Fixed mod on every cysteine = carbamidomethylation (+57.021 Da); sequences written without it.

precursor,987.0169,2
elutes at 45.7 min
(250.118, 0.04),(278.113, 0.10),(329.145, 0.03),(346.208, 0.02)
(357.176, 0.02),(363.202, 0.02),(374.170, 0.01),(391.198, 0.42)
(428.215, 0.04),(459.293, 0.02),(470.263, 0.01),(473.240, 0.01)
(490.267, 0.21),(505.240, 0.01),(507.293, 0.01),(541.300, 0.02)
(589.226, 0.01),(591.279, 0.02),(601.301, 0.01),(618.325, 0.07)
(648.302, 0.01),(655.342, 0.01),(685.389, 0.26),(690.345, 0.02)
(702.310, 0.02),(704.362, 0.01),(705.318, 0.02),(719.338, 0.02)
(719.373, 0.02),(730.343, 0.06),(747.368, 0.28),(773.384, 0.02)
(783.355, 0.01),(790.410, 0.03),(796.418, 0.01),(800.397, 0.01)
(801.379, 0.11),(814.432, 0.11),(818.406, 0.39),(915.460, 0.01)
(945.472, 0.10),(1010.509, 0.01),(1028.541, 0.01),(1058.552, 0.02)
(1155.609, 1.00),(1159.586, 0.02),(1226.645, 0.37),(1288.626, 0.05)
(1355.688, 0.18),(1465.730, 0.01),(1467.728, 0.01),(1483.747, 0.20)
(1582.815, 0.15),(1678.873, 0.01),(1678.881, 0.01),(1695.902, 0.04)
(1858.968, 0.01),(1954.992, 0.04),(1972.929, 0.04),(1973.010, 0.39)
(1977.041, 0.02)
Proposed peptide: NYIVQEAPIMEPELQAK
Confidence: 99%
PTMs: none
Molecular formula: C88H141N21O28S
Error: +11.0 ppm
Explained intensity: 93%
Bond coverage: 13 of 16
Order taken from the database: P12-E13, Q15-K17
Marked peaks:
250.118 a2
278.113 b2
329.145 QEA internal
346.208 y3
357.176 VQE internal
363.202 a3
374.170 b3-NH3
391.198 b3
428.215 VQEA internal
459.293 y4
470.263 IVQE internal
473.240 y8²⁺
490.267 b4
601.301 b5-NH3
618.325 b5
685.389 y6
719.373 a6
730.343 b6-NH3
747.368 b6
790.410 a7
796.418 y7-H2O
800.397 b7-H2O
801.379 b7-NH3
814.432 y7
818.406 b7
915.460 b8
945.472 y8
1028.541 b9
1058.552 y9
1155.609 y10
1159.586 b10
1226.645 y11
1288.626 b11
1355.688 y12
1465.730 y13-H2O
1483.747 y13
1582.815 y14
1678.873 y15-NH3
1695.902 y15
1858.968 y16
1973.010 precursor

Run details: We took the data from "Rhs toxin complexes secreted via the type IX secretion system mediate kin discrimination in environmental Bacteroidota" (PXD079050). This sample is of Chryseobacterium nematophagum origin. The sample was digested using trypsin. Spectrometer: timsTOF HT.